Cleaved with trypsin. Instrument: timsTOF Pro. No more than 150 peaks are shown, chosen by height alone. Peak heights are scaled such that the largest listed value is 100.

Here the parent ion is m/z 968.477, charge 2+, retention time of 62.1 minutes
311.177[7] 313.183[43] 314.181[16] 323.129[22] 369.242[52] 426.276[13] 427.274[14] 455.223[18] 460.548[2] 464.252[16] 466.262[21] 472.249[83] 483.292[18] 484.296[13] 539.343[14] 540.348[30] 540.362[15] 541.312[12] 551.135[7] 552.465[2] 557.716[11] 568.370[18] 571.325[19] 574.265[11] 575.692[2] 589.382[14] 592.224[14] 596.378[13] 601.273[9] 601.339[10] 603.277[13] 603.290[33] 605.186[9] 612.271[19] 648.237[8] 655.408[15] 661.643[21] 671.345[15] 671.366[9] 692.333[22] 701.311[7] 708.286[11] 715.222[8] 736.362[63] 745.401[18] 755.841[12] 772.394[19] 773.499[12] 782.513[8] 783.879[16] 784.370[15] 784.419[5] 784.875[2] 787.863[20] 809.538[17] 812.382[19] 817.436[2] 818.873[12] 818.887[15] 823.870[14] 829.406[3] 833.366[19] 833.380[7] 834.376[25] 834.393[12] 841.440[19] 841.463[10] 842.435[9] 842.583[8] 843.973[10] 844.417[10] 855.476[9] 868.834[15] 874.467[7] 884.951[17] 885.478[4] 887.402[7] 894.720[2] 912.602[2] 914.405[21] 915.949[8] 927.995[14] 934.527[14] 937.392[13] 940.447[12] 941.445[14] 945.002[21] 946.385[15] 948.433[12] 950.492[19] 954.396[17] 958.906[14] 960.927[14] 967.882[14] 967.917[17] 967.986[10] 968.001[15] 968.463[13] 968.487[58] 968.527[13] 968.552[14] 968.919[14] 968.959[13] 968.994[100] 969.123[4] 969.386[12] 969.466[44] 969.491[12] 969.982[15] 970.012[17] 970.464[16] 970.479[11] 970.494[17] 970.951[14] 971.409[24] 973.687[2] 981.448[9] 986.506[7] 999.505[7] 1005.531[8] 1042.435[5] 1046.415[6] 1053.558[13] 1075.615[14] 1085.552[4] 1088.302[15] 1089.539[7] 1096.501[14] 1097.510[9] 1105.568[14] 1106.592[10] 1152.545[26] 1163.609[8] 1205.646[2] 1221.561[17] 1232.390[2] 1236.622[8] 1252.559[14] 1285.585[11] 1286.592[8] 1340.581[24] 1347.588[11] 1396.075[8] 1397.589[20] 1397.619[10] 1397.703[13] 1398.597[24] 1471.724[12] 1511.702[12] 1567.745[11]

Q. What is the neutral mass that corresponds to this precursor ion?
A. 1934.939 Da. Working: subtract the proton mass 1.00728 from the m/z, then multiply by 2.

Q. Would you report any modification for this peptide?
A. No reportable modification.

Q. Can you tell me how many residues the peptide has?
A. A total of 18 residues.

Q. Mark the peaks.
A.
| m/z | ion |
|---|---|
| 313.183 | b3 |
| 426.276 | b4 |
| 455.223 | y4-NH3 |
| 472.249 | y4 |
| 539.343 | b5 |
| 596.378 | b6 |
| 603.290 | y5 |
| 755.841 | y14++ |
| 812.382 | y15++ |
| 833.366 | y7 |
| 841.463 | b9 |
| 968.487 | p++ |
| 986.506 | b10-H2O |
| 1152.545 | y10 |
| 1340.581 | y12 |
| 1397.619 | y13 |

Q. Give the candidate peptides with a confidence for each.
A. AIQILGGMGYVTEMPAER
Est. probability: 99%

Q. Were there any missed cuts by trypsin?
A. Count: 0.

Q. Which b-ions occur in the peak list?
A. b3, b4, b5, b6 and b9.